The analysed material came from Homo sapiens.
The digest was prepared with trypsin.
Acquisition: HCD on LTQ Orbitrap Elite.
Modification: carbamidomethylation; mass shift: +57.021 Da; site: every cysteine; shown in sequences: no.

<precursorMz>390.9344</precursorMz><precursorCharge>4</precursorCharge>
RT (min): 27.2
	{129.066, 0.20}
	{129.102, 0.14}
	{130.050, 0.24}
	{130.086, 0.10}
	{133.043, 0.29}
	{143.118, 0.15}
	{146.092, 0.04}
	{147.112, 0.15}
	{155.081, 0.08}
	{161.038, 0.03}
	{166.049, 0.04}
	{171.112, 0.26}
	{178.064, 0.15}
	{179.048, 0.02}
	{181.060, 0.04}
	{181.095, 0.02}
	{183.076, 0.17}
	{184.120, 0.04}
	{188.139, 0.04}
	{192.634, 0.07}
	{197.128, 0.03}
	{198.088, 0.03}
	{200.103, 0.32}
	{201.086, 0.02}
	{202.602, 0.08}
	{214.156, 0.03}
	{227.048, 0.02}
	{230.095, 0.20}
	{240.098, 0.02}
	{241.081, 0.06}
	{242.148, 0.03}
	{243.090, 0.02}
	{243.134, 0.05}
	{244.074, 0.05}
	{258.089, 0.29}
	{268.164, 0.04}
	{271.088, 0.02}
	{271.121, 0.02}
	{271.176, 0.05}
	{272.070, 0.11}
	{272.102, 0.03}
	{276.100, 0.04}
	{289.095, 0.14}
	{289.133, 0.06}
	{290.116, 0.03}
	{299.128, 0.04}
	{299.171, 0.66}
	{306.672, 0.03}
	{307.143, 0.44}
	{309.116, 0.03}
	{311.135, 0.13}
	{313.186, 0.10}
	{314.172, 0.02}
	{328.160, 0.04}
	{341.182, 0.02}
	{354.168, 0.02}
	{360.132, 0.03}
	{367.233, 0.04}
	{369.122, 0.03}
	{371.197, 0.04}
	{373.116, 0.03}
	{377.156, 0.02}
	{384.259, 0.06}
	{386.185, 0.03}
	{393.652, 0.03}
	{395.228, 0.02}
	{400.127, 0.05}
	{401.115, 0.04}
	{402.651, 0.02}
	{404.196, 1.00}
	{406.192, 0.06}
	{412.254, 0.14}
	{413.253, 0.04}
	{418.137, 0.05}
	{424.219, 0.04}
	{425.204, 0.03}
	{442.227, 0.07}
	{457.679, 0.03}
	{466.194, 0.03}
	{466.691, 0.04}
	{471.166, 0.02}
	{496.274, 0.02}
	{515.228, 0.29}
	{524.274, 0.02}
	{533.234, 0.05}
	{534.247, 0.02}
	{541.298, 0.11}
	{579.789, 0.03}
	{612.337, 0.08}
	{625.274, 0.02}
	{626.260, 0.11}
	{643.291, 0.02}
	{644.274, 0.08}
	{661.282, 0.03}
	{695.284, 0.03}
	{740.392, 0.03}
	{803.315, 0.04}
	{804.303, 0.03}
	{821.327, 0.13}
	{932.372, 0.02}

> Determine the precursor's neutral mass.
1559.708 Da, found by subtracting 1.00728 from the m/z and multiplying the difference by 4.

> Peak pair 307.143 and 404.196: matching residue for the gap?
The match is proline (P): gap 97.053, residue mass 97.053.

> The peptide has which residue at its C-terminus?
Lysine (K).

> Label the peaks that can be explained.
mz,ion
147.112,y1 +K
307.143,y2 +C
404.196,y3 +P
202.602,y3²⁺
533.234,y4 +E
821.327,y6 +CQ
171.112,b2 +VA
299.171,b3 +Q
412.254,b4 +L
541.298,b5 +E
612.337,b6 +A
740.392,b7 +Q
129.102,y1-H2O
130.086,y1-NH3
289.133,y2-H2O
290.116,y2-NH3
386.185,y3-H2O
515.228,y4-H2O
643.291,y5-H2O
644.274,y5-NH3
803.315,y6-H2O
804.303,y6-NH3
402.651,y6-NH3²⁺
466.194,y7-H2O²⁺
395.228,b4-NH3
524.274,b5-NH3
143.118,a2
271.176,a3
384.259,a4
183.076,int. EA-H2O
200.103,int. AQ
201.086,int. EA
214.156,int. QL-CO
230.095,int. PC-CO
242.148,int. QL
243.134,int. LE
258.089,int. PC
289.095,int. QC
313.186,int. AQL
314.172,int. LEA
360.132,int. AQC
400.127,int. CQE-H2O
418.137,int. CQE
442.227,int. AQLE
133.043,imm(C(cam))

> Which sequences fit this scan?
1) VAQLEAQCQEPCK | 99%

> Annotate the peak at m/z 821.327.
The peak at m/z 821.327 comes from y6, that is, the last 6 residues (CQEPCK), charge 1+.

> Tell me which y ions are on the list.
y1, y2, y3, y4 and y6.